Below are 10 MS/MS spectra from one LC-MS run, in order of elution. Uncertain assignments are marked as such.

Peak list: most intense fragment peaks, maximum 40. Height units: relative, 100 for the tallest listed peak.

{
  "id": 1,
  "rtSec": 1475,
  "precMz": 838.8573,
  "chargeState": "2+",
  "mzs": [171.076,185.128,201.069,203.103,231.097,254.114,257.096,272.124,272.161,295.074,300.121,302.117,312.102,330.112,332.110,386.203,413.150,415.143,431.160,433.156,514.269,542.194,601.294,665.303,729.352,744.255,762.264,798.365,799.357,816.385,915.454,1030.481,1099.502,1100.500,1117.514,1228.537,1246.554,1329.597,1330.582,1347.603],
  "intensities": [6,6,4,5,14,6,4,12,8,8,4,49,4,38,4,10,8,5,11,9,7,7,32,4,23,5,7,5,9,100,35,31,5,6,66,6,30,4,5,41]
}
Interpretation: TC[+125.0477]TESDVSQSQNSR[+10.0083]
Match probability: 90%
Peak assignments:
mz,ion
185.128,y1
203.103,int(TE-28)
231.097,int(TE)
272.161,y2
302.117,a2
312.102,b2-18
330.112,b2
332.110,int(ESD)
386.203,y3
413.150,b3-18
431.160,b3
433.156,int(TESD)
542.194,b4-18
601.294,y5
665.303,y12-18^2+
729.352,y6
744.255,b6-18
762.264,b6
799.357,y7-17
816.385,y7
915.454,y8
1030.481,y9
1099.502,y10-18
1100.500,y10-18 13C
1117.514,y10
1228.537,y11-18
1246.554,y11
1329.597,y12-18
1330.582,y12-17
1347.603,y12

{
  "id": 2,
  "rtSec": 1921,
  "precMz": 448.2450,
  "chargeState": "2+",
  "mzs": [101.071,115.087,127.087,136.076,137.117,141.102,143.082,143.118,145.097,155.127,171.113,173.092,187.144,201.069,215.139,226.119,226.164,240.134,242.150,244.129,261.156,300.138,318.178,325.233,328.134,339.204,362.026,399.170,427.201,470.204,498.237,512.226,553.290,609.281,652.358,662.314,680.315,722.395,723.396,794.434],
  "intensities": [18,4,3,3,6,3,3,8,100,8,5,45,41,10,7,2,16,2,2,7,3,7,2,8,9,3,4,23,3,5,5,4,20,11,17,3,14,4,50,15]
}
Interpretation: TAAVC[+125.0477]VAK[+8.0142]
Match probability: 90%
Peak assignments:
mz,ion
115.087,int(AA-28)
137.117,y1-18
143.082,int(AA)
143.118,int(AV-28)
145.097,a2
155.127,y1
171.113,int(AV)
173.092,b2
226.119,b3-18
226.164,y2
242.150,int(AAV)
244.129,b3
300.138,int(VC[+125.0477]-28)
325.233,y3
328.134,int(VC[+125.0477])
399.170,int(AVC[+125.0477])
427.201,int(VC[+125.0477]V)
470.204,int(AAVC[+125.0477])
498.237,int(AVC[+125.0477]V)
553.290,y4
652.358,y5
723.396,y6
794.434,y7

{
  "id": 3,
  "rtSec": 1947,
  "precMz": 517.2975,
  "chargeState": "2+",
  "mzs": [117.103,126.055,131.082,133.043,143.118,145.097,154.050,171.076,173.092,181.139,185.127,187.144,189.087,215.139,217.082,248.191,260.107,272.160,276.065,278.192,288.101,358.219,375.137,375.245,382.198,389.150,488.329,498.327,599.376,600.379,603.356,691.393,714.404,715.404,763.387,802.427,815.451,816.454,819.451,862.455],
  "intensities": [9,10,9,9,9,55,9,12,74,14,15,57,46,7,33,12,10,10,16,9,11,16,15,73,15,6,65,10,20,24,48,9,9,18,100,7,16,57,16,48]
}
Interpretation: TIQDTLNPK(+4.03)
Match probability: 35%
Peak assignments:
mz,ion
187.144,a2
215.139,b2
248.191,y2
691.393,y6
802.427,y7-17
819.451,y7

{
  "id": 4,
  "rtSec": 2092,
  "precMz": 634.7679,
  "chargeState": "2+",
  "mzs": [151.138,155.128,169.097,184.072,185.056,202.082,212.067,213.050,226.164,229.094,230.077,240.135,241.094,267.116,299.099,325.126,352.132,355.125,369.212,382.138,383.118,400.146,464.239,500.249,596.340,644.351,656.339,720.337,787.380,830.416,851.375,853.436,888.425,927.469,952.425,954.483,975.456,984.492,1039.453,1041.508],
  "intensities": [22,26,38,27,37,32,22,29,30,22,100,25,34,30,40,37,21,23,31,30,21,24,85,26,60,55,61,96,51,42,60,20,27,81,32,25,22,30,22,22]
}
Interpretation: DNSTMGYMM(+15.99)AK(+4.03)
Match probability: 95%
Not ruled out: DNSTMGYM(+15.99)MAK(+4.03) (5%)
Peak assignments for the first candidate:
mz,ion
151.138,y1
202.082,a2
212.067,b2-18
213.050,b2-17
230.077,b2
299.099,b3-18
352.132,int(MGY)
369.212,y3
400.146,b4-18
500.249,y4
656.339,y6-64
720.337,y6
787.380,y7-64
851.375,y7
888.425,y8-64
952.425,y8
975.456,y9-64
1039.453,y9

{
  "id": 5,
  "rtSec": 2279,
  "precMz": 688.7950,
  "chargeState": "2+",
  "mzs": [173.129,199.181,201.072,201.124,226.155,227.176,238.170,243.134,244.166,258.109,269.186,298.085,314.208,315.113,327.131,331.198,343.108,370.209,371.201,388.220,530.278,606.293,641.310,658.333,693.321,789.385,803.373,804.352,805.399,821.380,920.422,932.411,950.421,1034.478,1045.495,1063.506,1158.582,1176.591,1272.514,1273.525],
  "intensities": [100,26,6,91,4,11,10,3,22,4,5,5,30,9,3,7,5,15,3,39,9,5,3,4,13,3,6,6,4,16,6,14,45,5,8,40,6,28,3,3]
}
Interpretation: NC[+125.0477]NDFQYESK[+4.0251]
Match probability: 85%
Peak assignments:
mz,ion
238.170,y2
315.113,a2
343.108,b2
530.278,y4
641.310,y5-17
658.333,y5
805.399,y6
920.422,y7
1034.478,y8

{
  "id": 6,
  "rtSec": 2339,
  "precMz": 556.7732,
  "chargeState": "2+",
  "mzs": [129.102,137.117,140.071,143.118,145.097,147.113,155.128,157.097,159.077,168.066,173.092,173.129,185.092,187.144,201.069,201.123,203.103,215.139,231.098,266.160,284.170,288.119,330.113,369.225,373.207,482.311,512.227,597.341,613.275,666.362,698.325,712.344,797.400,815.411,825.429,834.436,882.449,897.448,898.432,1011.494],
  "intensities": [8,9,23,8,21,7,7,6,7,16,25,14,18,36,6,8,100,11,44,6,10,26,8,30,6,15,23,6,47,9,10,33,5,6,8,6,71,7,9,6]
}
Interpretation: TEGLVTC[+125.0477]EK[+8.0142]
Match probability: 90%
Peak assignments:
mz,ion
137.117,y1-18
155.128,y1
173.129,int(VT-28)
201.123,int(VT)
203.103,a2
231.098,b2
266.160,y2-18
284.170,y2
288.119,b3
330.113,int(TC[+125.0477])
512.227,y3
613.275,y4
712.344,y5
825.429,y6
882.449,y7
1011.494,y8

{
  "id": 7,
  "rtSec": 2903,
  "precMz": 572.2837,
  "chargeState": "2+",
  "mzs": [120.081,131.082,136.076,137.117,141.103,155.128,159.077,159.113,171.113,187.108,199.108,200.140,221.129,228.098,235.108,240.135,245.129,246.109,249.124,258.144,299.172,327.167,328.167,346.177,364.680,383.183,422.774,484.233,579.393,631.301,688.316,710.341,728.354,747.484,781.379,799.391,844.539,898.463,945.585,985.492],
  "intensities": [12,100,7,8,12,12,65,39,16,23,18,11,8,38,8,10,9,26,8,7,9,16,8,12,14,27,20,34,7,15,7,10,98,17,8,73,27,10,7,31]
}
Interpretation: SASVAPFTC[+125.0477]K[+8.0142]
Match probability: 90%
Peak assignments:
mz,ion
120.081,Imm-F
131.082,a2
137.117,y1-18
155.128,y1
159.077,b2
159.113,int(SV-28)
171.113,int(VA)
187.108,int(SV)
221.129,int(FT-28)
228.098,b3-18
240.135,int(ASV-18)
245.129,int(PF)
246.109,b3
249.124,int(FT)
258.144,int(ASV)
327.167,b4-18
328.167,int(PFT-18)
346.177,int(PFT)
364.680,y5^2+
383.183,y2
484.233,y3
631.301,y4
710.341,y5-18
728.354,y5
781.379,y6-18
799.391,y6
898.463,y7
985.492,y8

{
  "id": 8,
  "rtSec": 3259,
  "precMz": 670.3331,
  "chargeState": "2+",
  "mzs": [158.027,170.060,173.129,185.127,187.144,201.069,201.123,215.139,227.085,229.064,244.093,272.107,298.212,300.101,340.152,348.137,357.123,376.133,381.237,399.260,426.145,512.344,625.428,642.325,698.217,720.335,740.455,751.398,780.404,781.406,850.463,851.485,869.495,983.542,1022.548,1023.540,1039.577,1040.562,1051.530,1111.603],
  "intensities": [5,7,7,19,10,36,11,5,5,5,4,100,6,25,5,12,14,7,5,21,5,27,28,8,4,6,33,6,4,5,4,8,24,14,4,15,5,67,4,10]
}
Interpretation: C[+125.0477]AGNEDIITLR[+10.0083]
Match probability: 90%
Peak assignments:
mz,ion
185.127,y1
187.144,int(IT-28)
201.069,a1
215.139,int(IT)
244.093,int(NE)
272.107,a2
298.212,y2
300.101,b2
357.123,b3
399.260,y3
512.344,y4
625.428,y5
740.455,y6
851.485,y7-18
869.495,y7
983.542,y8
1022.548,y9-18
1023.540,y9-17
1040.562,y9
1111.603,y10

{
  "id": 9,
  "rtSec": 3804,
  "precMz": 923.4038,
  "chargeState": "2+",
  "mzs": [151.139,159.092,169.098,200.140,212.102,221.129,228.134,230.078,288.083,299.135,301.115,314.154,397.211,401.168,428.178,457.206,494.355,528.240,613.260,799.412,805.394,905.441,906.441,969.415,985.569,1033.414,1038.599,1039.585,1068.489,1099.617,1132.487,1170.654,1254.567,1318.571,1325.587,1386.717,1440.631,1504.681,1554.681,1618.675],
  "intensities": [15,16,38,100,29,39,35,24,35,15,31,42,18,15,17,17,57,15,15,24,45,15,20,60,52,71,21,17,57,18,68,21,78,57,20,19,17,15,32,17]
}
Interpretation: NINDAWVC[+125.0477]TNDM[+15.9949]FR[+6.0201]
Match probability: 85%
Peak assignments:
mz,ion
159.092,Imm-W
200.140,a2
228.134,b2
301.115,int(NDA)
457.206,b4
528.240,b5
969.415,y7-64
1033.414,y7
1068.489,y8-64
1132.487,y8
1254.567,y9-64
1318.571,y9
1440.631,y11-64
1554.681,y12-64
1618.675,y12

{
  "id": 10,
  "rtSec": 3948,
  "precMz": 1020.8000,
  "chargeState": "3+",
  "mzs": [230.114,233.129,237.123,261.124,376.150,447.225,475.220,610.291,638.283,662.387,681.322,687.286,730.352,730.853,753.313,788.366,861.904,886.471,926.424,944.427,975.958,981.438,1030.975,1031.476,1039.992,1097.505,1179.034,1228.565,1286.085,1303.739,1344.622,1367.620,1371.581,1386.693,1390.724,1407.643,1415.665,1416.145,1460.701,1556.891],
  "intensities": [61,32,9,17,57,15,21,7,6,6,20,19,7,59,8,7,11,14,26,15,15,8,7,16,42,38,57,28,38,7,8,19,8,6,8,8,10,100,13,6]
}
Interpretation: TQPYDVYDQVEFDVPVGSR[+6.0201]GDC[+125.0477]YDR[+6.0201]
Match probability: 90%
Peak assignments:
mz,ion
230.114,b2
233.129,int(PY-28)
261.124,int(PY)
376.150,int(PYD)
475.220,int(PYDV)
638.283,int(PYDVY)
681.322,y11^2+
687.286,y4
730.853,y12^2+
753.313,int(PYDVYD)
788.366,y13^2+
861.904,y14^2+
926.424,y15^2+
944.427,y23^3+
975.958,y16^2+
1030.975,y17-18^2+
1031.476,y17-17^2+
1039.992,y17^2+
1097.505,y18^2+
1179.034,y19^2+
1228.565,y20^2+
1286.085,y21^2+
1344.622,y11-17
1367.620,y22^2+
1407.643,y23-17^2+
1416.145,y23^2+
1460.701,y12

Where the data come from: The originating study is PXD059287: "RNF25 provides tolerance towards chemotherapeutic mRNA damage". Sample organism: Homo sapiens. Sample conditions: strain: HAP1; material: cells; dose: 5 µM; time: 4 hours; extract: diGly (ubiquitin remnant) peptide enrichment. Proteins were proteolysed with trypsin. Peptides were fragmented with HCD and the spectra were recorded on Q Exactive Plus.